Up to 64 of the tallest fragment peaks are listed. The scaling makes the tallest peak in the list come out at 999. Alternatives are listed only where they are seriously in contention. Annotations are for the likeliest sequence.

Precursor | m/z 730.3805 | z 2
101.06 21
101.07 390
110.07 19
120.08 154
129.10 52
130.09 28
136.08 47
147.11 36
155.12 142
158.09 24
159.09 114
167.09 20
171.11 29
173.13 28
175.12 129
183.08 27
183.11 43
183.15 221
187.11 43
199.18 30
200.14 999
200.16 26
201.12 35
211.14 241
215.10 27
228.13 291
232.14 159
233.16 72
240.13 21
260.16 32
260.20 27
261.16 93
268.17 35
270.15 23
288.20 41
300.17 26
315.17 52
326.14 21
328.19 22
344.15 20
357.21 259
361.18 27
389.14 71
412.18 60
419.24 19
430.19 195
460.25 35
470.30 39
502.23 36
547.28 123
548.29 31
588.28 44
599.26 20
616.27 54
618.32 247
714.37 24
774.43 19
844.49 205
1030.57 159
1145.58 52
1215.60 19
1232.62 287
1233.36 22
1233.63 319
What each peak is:
- a2, 200.14
- a1, 101.07
- y11+i, 1233.63
- b2, 228.13
- y11, 1232.62
- y6, 618.32
- y8, 844.49
- b4, 430.19
- y9, 1030.57
- y2, 232.14
- y1, 175.12
- y5, 547.28
- Imm-W, 159.09
- int. SDW, 389.14
- b4-H2O, 412.18
- b5, 616.27
- b3, 315.17
- a5, 588.28
- int. VS, 187.11
- int. SDWL, 502.23
- y4, 460.25
- y3, 361.18
- int. WL, 300.17
- y7-NH3, 714.37
- y1-NH3, 158.09
- y11-NH3, 1215.60
Top hit: (cam)-AVSDWLIASVEGR
ID confidence: 70%
Precursor neutral mass: 1458.746 Da

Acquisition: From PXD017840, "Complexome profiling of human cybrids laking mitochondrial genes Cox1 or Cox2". Species: Homo sapiens. Experimental condition: run type: fraction series; strain: 143B osteosarcoma-derived cybrid; genotype: lacking mitochondrial MT-CO1 (Cox1); extract: blue-native gel slice, in-gel tryptic digest; fraction: 30. Proteins were subjected to digestion with trypsin. MS2 spectra: HCD, acquired on Q Exactive.